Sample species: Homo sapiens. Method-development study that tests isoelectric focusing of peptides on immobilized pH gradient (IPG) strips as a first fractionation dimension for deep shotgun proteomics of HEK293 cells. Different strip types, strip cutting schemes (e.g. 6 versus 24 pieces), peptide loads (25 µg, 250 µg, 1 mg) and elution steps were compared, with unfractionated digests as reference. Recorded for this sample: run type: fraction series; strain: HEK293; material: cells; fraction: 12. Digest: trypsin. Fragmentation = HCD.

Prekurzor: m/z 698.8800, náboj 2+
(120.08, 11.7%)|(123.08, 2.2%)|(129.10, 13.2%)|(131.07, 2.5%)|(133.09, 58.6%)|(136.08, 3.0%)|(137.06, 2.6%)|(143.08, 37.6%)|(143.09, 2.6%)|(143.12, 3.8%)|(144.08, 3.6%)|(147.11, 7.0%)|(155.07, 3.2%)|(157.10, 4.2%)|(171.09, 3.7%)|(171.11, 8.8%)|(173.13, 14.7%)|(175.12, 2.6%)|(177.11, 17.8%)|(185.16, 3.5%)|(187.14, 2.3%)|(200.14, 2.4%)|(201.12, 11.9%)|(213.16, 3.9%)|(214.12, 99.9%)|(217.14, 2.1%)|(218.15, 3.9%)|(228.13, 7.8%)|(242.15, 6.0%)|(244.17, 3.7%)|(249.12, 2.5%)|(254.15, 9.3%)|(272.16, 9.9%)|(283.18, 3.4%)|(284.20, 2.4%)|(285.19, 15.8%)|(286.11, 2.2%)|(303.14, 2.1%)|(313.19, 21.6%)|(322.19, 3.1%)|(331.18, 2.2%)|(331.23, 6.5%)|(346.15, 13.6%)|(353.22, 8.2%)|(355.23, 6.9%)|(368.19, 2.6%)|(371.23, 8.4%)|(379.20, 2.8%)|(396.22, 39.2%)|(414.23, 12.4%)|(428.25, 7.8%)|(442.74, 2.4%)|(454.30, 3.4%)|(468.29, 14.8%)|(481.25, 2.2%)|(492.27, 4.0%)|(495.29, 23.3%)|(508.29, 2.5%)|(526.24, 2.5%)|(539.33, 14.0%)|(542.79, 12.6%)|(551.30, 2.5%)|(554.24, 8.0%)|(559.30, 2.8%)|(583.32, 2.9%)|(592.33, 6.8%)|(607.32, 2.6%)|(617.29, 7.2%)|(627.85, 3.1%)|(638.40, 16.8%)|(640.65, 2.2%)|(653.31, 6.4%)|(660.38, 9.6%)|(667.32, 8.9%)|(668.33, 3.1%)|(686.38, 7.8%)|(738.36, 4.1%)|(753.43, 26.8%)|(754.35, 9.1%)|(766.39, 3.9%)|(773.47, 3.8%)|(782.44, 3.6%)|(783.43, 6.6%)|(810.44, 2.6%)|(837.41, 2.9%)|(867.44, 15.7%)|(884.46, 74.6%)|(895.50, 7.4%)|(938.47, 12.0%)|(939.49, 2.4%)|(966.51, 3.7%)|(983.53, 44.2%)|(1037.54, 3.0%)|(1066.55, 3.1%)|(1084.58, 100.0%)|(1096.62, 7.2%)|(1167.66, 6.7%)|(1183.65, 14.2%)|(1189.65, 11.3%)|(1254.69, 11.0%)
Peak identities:
ion	m/z
y1-H2O+	129.10
b1+	143.08
int. AV-CO	143.12
y1+	147.11
int. AV	171.11
y2-H2O+	200.14
y2-NH3+	201.12
b2+	214.12
y2+	218.15
int. AVT-H2O	254.15
int. AVT	272.16
a3+	285.19
b3+	313.19
int. AHL	322.19
y3+	331.23
int. AVTV	371.23
b4-H2O+	396.22
b4+	414.23
y8++	442.74
y4+	468.29
y9++	492.27
b5-H2O+	495.29
y5+	539.33
y10++	542.79
y11-H2O++	583.32
y11++	592.33
y12++	627.85
y6+	638.40
y7+	753.43
y8-NH3+	867.44
y8+	884.46
y9-NH3+	966.51
y9+	983.53
y10+	1084.58
y11+	1183.65
y12+	1254.69
Potential peptides:
1) (carb)-VAVTVMDVAHLAK: highly likely, 90%
Formula: C61H105N17O18S; Calculated mass: 1395.7544 Da; Error: -6.4 ppm; Matched intensity: 65%; Cleavages seen: 12 of 12; Protein: RRP12-like protein (RRP12, Q5JTH9); Organism: Homo sapiens; Neutral mass: 1395.745 Da; Order not fixed by the main ion series: none